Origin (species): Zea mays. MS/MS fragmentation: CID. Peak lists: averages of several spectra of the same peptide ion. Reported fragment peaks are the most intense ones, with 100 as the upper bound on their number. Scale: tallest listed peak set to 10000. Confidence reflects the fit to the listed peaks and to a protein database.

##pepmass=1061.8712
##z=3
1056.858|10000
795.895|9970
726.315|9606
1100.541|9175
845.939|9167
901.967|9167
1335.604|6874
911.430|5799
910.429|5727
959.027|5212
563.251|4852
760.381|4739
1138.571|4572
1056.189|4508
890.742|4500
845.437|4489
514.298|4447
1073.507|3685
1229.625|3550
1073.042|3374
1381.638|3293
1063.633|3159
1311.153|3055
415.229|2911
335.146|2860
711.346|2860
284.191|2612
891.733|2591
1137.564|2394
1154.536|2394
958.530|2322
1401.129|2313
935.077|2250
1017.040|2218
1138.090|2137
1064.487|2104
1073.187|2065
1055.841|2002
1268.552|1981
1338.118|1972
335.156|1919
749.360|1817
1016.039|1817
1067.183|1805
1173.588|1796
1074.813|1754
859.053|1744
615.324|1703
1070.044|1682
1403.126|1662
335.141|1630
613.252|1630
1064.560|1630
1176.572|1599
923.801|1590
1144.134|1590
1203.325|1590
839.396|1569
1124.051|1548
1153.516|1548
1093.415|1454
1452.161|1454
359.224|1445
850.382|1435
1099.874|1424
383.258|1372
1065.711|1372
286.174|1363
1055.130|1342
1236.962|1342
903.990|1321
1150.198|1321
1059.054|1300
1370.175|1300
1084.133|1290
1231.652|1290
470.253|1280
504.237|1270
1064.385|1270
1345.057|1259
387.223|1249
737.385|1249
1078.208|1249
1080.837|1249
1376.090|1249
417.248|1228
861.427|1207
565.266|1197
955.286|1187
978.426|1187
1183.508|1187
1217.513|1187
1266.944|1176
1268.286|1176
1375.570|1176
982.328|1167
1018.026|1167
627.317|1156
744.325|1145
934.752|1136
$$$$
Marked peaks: 335.146 [y2]; 563.251 [y4]; 726.315 [y5]; 839.396 [y6]; 910.429 [y7]; 1153.516 [y9]; 1268.552 [y10]; 1381.638 [y11]; 387.223 [b4]; 760.381 [b14(2+)]; 795.895 [b15(2+)]; 845.437 [b16(2+)]; 901.967 [b17(2+)]; 958.530 [b18(2+)]; 1016.039 [b19(2+)]; 1073.042 [b20(2+)]; 1137.564 [b21(2+)]; 1229.625 [b23(2+)]; 1311.153 [b24(2+)]; 470.253 [b5-H2O]; 1064.560 [b20-NH3(2+)]; 359.224 [a4]; 1055.841 [p-H2O(3+)]; 1056.189 [p-NH3(3+)]; 284.191 [internal-AVL]; 383.258 [internal-VAVL]; 911.430 [y7 M+1]; 959.027 [b18(2+) M+1]
Proposed sequence: SVLSTHSLLEHTDVAVLLDNEAIYDIC[+57.0215]R (99%)
Formula: C138H223N37O47S
Calculated mass: 3182.5918 Da
Share of listed intensity explained: 40%
Order not shown by the fragments: S1-S4, T5-V14, D25-I26, C27-R28